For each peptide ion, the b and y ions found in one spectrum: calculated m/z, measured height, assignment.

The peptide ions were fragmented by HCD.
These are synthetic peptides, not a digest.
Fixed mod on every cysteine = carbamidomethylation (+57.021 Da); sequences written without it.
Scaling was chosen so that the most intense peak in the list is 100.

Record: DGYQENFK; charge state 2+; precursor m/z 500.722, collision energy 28
m=147.113 h=23 <y1>; m=173.056 h=11 <b2>; m=294.181 h=10 <y2>; m=336.119 h=11 <b3>;
m=408.224 h=27 <y3>; m=414.698 h=26 <y6^2+>; m=537.267 h=55 <y4>; m=665.325 h=100 <y5>;
m=828.389 h=23 <y6>; m=885.410 h=7 <y7>

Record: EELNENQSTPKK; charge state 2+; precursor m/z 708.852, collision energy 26
m=147.113 h=18 <y1>; m=259.092 h=54 <b2>; m=275.208 h=2 <y2>; m=372.177 h=16 <b3>;
m=372.261 h=100 <y3>; m=473.308 h=14 <y4>; m=486.219 h=5 <b4>; m=523.267 h=17 <y9^2+>;
m=560.340 h=24 <y5>; m=579.809 h=100 <y10^2+>; m=615.262 h=11 <b5>; m=644.331 h=21 <y11^2+>;
m=688.399 h=11 <y6>; m=802.442 h=49 <y7>; m=857.364 h=5 <b7>; m=931.484 h=31 <y8>;
m=944.396 h=4 <b8>; m=1045.527 h=73 <y9>; m=1158.611 h=28 <y10>; m=1270.591 h=3 <b11>

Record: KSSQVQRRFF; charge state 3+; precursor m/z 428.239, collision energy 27
m=166.086 h=1 <y1>; m=490.775 h=1 <y7^2+>; m=534.291 h=15 <y8^2+>; m=577.807 h=100 <y9^2+>

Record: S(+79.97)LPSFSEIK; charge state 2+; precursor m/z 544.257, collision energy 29
m=147.113 h=3 <y1>; m=260.197 h=8 <y2>; m=281.090 h=1 <b2>; m=404.216 h=100 <y7^2+>;
m=476.271 h=3 <y4>; m=623.340 h=7 <y5>; m=710.372 h=17 <y6>; m=807.425 h=59 <y7>

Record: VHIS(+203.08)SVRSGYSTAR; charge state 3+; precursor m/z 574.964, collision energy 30
m=175.119 h=10 <y1>; m=237.135 h=78 <b2>; m=350.219 h=23 <b3>; m=498.765 h=3 <y9^2+>;
m=542.281 h=25 <y10^2+>; m=687.336 h=33 <y11^2+>; m=741.353 h=5 <y7>; m=743.878 h=100 <y12^2+>;
m=812.408 h=7 <y13^2+>

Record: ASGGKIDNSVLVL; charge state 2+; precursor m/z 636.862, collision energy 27
m=132.102 h=4 <y1>; m=159.076 h=4 <b2>; m=231.170 h=55 <y2>; m=344.254 h=6 <y3>;
m=401.214 h=5 <b5>; m=415.704 h=11 <b9^2+>; m=465.238 h=43 <b10^2+>; m=514.298 h=8 <b6>;
m=521.780 h=41 <b11^2+>; m=557.827 h=1 <y11^2+>; m=571.314 h=7 <b12^2+>; m=629.325 h=4 <b7>;
m=743.368 h=4 <b8>; m=830.400 h=30 <b9>; m=929.469 h=100 <b10>; m=1042.553 h=97 <b11>;
m=1141.621 h=5 <b12>

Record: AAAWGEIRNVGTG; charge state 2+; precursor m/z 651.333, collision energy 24
m=143.081 h=23 <b2>; m=177.087 h=11 <y2>; m=214.119 h=28 <b3>; m=234.108 h=18 <y3>;
m=400.198 h=24 <b4>; m=457.219 h=10 <b5>; m=485.249 h=14 <b9^2+>; m=534.783 h=18 <b10^2+>;
m=544.778 h=64 <y10^2+>; m=563.294 h=9 <b11^2+>; m=580.296 h=20 <y11^2+>; m=586.262 h=6 <b6>;
m=603.321 h=34 <y6>; m=613.817 h=22 <b12^2+>; m=699.346 h=9 <b7>; m=716.405 h=25 <y7>;
m=845.448 h=18 <y8>; m=902.469 h=100 <y9>; m=969.490 h=10 <b9>; m=1068.558 h=25 <b10>;
m=1088.548 h=26 <y10>; m=1125.580 h=16 <b11>; m=1159.585 h=9 <y11>

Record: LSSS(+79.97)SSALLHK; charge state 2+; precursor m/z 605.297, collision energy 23
m=147.113 h=30 <y1>; m=201.123 h=47 <b2>; m=284.172 h=44 <y2>; m=397.256 h=32 <y3>;
m=461.723 h=9 <y8^2+>; m=505.239 h=65 <y9^2+>; m=510.340 h=18 <y4>; m=548.755 h=100 <y10^2+>;
m=581.377 h=17 <y5>; m=668.409 h=30 <y6>; m=700.255 h=5 <b7>; m=755.441 h=24 <y7>;
m=813.339 h=11 <b8>; m=922.439 h=17 <y8>; m=926.423 h=8 <b9>; m=1009.471 h=36 <y9>;
m=1063.482 h=25 <b10>; m=1096.503 h=13 <y10>

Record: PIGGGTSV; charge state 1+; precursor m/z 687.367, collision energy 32
m=118.086 h=2 <y1>; m=205.118 h=45 <y2>; m=211.144 h=78 <b2>; m=268.166 h=76 <b3>;
m=306.166 h=20 <y3>; m=325.187 h=64 <b4>; m=363.187 h=8 <y4>; m=382.208 h=45 <b5>;
m=420.209 h=14 <y5>; m=477.230 h=100 <y6>; m=483.256 h=59 <b6>; m=570.288 h=44 <b7>;
m=590.314 h=45 <y7>

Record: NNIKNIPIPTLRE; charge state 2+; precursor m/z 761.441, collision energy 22
m=148.060 h=6 <y1>; m=229.093 h=30 <b2>; m=304.162 h=2 <y2>; m=342.177 h=35 <b3>;
m=417.246 h=2 <y3>; m=470.272 h=7 <b4>; m=518.293 h=2 <y4>; m=584.315 h=16 <b5>;
m=590.856 h=14 <y10^2+>; m=615.346 h=38 <y5>; m=647.398 h=12 <y11^2+>; m=687.914 h=14 <b12^2+>;
m=697.399 h=57 <b6>; m=794.452 h=2 <b7>; m=825.483 h=100 <y7>; m=907.536 h=16 <b8>;
m=938.567 h=13 <y8>; m=1052.610 h=39 <y9>; m=1180.705 h=17 <y10>